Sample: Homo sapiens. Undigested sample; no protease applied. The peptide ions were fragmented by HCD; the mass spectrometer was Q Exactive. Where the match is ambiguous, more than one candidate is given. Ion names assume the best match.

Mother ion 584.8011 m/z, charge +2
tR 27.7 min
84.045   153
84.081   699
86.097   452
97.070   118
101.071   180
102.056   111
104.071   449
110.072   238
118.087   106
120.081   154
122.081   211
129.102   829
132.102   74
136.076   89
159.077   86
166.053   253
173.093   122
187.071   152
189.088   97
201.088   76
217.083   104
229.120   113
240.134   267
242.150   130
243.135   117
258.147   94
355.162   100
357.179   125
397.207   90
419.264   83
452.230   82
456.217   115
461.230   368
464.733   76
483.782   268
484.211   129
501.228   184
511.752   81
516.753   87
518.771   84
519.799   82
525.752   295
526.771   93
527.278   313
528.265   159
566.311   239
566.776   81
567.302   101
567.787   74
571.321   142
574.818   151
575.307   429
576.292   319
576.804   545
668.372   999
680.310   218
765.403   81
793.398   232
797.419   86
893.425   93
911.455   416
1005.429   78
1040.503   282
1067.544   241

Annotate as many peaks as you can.
84.045 [imm E-18], 84.081 [imm K-17], 86.097 [imm L/I], 102.056 [imm E], 132.102 [y1], 240.134 [b2-18], 243.135 [y2-18], 258.147 [b2], 355.162 [b3-17], 484.211 [b4-17], 501.228 [b4], 511.752 [y9-18(2+)], 571.321 [y5], 576.292 [prec-17(2+)], 668.372 [y6], 797.419 [y7], 911.455 [y8], 1040.503 [y9]

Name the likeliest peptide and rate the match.
KENEPPGREL
Conf.: 99%